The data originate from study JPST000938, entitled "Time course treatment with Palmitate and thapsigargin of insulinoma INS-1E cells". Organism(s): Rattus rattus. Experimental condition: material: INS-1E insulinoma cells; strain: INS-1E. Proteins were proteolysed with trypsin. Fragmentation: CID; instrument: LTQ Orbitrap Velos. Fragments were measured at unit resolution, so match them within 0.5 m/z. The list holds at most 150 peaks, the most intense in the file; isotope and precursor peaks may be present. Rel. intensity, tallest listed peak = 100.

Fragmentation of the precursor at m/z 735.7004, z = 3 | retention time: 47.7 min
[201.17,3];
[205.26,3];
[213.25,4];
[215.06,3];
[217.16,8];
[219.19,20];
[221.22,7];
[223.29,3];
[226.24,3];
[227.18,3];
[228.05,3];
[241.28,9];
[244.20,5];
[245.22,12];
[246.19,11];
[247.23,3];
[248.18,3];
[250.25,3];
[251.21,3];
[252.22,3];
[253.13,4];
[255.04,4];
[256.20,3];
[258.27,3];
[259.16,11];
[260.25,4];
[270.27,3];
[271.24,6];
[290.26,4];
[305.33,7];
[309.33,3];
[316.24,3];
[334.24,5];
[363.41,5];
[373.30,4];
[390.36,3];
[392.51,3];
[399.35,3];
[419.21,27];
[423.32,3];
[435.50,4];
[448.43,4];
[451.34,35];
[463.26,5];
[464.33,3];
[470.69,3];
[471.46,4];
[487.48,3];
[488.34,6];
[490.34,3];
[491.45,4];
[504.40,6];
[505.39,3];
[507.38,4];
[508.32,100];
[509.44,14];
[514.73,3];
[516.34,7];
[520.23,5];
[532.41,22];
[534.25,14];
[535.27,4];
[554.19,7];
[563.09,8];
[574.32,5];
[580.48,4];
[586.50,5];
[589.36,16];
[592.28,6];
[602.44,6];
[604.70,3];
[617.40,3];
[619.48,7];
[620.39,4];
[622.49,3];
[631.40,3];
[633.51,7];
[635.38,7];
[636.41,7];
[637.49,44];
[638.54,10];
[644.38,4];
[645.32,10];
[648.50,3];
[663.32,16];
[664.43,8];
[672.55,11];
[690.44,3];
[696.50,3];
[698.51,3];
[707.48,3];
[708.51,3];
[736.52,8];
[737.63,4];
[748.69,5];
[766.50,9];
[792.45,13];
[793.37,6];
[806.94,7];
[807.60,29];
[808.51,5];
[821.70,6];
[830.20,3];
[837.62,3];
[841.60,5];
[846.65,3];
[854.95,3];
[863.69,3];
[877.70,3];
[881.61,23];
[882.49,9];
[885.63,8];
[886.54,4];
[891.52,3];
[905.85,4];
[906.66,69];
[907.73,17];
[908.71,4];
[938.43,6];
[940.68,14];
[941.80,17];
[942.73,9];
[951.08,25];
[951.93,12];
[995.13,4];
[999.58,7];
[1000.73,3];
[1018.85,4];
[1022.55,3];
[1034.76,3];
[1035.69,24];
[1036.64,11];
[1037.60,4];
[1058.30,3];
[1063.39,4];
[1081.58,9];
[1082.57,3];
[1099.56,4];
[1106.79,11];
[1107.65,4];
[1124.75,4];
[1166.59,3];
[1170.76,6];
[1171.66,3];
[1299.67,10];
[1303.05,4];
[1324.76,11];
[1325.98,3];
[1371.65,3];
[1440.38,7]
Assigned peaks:
y1: 451.34
y2: 508.32
y3: 637.49
y4: 766.50
y5: 881.61
y6: 1099.56
y7: 1170.76
y8: 1299.67
b1: 419.21
b2: 532.41
b3: 589.36
b5: 807.60
b6: 906.66
b7: 1035.69
b8: 1106.79
b9: 1324.76
b9++: 663.32
y6-H2O: 1081.58
y2 13C: 509.44
y3 13C: 638.54
b5 13C: 808.51
y5 13C: 882.49
b6 13C: 907.73
b7 13C: 1036.64
b8 13C: 1107.65
y7 13C: 1171.66
Peptide matches: {"[iTRAQ8plex]-NLGM[Oxidation]AVEAW[Dioxidation]DEEGK[iTRAQ8plex]": "90%"}
Mods: an iTRAQ 8-plex tag on the N-terminus, oxidation on M4, dioxidation on W9 and an iTRAQ 8-plex tag on K14
Elemental formula: C80[13C]14H149N23[15N]2O33S
Monoisotopic mass: 2204.0881 Da
Precursor mass error: -3.9 ppm
Explained intensity: 45%
Backbone bonds with an ion: 12 of 13
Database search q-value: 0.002